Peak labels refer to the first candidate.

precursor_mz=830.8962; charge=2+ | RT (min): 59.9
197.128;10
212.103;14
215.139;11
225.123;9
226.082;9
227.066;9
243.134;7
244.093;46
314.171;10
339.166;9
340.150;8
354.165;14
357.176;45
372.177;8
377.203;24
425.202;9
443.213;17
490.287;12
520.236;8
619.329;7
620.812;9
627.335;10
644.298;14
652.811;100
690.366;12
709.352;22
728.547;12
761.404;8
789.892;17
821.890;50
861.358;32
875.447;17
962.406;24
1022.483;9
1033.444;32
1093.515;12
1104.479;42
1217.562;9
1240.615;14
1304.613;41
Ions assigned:
* 377.203 = y3
* 490.287 = y4
* 619.329 = y5
* 690.366 = y6
* 761.404 = y7
* 875.447 = y8
* 1022.483 = y9
* 1093.515 = y10
* 1304.613 = y12
* 652.811 = y12 2+
* 709.352 = y13 2+
* 244.093 = b2
* 357.176 = b3
* 1240.615 = y12-CH4SO
* 620.812 = y12-CH4SO 2+
* 644.298 = y12-NH3 2+
* 226.082 = b2-H2O
* 227.066 = b2-NH3
* 339.166 = b3-H2O
* 340.150 = b3-NH3
* 821.890 = precursor-H2O 2+
* 197.128 = int IT-H2O
* 212.103 = int PN
* 215.139 = int IT
* 225.123 = int EI-H2O
* 243.134 = int EI
* 314.171 = int AEI
Candidate sequences:
- QDLPNAM(+15.99)NAAEITEK	99%
Calculated mass: 1659.7774 Da
Precursor mass error: +0.3 ppm
Intensity explained: 70%
Bonds covered: 10 of 14
Taxon: Chlamydomonas reinhardtii

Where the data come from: Species of origin: Chlamydomonas reinhardtii. Soluble secretome of mating Chlamydomonas reinhardtii gametes (plus and minus mixed) was analysed to find proteases and cleaved extracellular matrix proteins such as pherophorins. Proteins were fractionated by SDS-PAGE gel slices and identified by LC-MS/MS. Runs are replicate secretome preparations without a comparison between conditions. Sample details: material: soluble secretome of mating gametes; extract: SDS-PAGE gel slice, tryptic digest. Enzyme used for proteolysis: trypsin. Instrument of acquisition: Orbitrap Fusion.